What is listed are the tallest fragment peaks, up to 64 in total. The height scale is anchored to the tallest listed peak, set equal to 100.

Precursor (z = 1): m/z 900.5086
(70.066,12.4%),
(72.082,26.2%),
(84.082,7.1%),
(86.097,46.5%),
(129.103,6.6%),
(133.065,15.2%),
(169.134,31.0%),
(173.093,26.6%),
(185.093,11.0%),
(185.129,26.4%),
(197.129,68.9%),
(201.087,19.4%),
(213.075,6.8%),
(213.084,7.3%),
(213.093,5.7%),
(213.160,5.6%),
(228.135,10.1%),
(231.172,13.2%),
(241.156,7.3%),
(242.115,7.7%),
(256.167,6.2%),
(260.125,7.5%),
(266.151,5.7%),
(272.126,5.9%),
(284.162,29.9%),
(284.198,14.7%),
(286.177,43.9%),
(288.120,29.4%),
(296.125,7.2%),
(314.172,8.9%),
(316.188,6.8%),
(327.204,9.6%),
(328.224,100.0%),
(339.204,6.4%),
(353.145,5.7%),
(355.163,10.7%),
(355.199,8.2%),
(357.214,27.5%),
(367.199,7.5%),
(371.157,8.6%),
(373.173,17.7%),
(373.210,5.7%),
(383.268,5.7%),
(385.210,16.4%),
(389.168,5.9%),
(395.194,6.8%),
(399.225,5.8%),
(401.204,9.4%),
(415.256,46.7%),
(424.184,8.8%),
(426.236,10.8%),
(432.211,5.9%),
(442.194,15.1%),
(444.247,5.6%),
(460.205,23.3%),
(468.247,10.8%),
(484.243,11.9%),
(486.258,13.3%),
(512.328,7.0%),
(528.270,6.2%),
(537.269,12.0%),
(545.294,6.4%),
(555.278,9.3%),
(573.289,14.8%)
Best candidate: TAIAESPVI (firm)
PTMs: none
Formula: C40H69N9O14
Calculated monoisotopic mass: 899.4964 Da
Precursor mass error: +5.5 ppm
Explained intensity: 68%
Backbone bonds with an ion: 6 of 8
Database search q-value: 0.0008
Species: Homo sapiens
Stretches of unproven order: T1-A2, V8-I9
Annotated peaks:
- imm P, 70.066
- imm V, 72.082
- imm L/I, 86.097
- internal PV-CO, 169.134
- b_2, 173.093
- internal SP, 185.093
- internal AI, 185.129
- internal PV, 197.129
- internal AE, 201.087
- y_2-H2O, 213.160
- y_2, 231.172
- internal AIA, 256.167
- internal SPV-H2O, 266.151
- internal SPV, 284.162
- b_3, 286.177
- internal AES, 288.120
- internal IAE, 314.172
- y_3, 328.224
- b_4-H2O, 339.204
- b_4, 357.214
- internal AIAE, 385.210
- internal IAES, 401.204
- y_4, 415.256
- b_5-H2O, 468.247
- b_5, 486.258
- a_6, 545.294
- b_6-H2O, 555.278
- b_6, 573.289

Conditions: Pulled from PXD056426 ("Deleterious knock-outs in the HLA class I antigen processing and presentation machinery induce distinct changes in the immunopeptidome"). Sample source (organism): Homo sapiens. HLA-I complexes immunoprecipitated with cross-linked W6/32 antibody from 10^8 cells, C18 desalting, iRT spike-in; Easy-nLC 1200 with 450 mm C18 column, 120 min gradient, Q Exactive HF-X, DDA Top20 and DIA. The sample: strain: HAP1; material: cultured cells; extract: HLA class I immunopeptides (W6/32 immunoprecipitation). Digestion protocol: none (no protease). MS2 fragmentation method: HCD.